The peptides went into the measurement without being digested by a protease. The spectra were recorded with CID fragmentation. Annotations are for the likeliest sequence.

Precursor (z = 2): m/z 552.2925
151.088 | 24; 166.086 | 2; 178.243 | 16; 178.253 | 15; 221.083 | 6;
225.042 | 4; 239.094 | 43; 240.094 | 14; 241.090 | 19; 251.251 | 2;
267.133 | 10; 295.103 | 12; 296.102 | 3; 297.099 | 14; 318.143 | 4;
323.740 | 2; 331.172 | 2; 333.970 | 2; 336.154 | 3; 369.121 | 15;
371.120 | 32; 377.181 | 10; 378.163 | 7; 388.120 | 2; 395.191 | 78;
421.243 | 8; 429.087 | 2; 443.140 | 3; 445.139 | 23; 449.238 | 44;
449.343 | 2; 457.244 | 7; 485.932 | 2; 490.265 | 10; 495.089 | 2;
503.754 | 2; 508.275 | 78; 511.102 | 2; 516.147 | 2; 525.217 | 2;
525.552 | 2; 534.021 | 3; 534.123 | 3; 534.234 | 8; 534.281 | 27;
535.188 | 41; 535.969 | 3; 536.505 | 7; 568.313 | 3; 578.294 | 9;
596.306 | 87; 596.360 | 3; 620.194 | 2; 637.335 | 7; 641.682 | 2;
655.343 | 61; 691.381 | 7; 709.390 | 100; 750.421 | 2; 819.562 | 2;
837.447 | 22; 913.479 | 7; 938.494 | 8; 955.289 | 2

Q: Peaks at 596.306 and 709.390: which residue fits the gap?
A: The observed gap, 113.084, agrees with the residue mass of leucine or isoleucine (L/I), 113.084.

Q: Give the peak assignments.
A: y(1) 166.086, y(2) 267.133, y(3) 395.191, y(4) 508.275, y(5) 655.343, b(3) 336.154, b(4) 449.238, b(5) 596.306, b(6) 709.390, b(7) 837.447, b(8) 938.494, y(3)-H2O 377.181, y(3)-NH3 378.163, y(4)-H2O 490.265, y(5)-H2O 637.335, y(6)-H2O 750.421, y(7)-H2O 913.479, b(3)-H2O 318.143, b(5)-H2O 578.294, b(6)-H2O 691.381, a(4) 421.243, a(5) 568.313

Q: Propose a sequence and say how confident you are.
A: ATYIFLQTF, probability 99%

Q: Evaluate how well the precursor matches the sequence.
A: The theoretical value, m/z 552.2922, yields a relative error of +0.5 ppm.

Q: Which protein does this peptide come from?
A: Transmembrane protein 41B (TMEM41B, Q5BJD5), residues 119 to 127.

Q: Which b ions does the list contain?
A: b3, b4, b5, b6, b7 and b8.

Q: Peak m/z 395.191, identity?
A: The ion at m/z 395.191 is y(3), corresponding to the last 3 residues (QTF), charge 1+.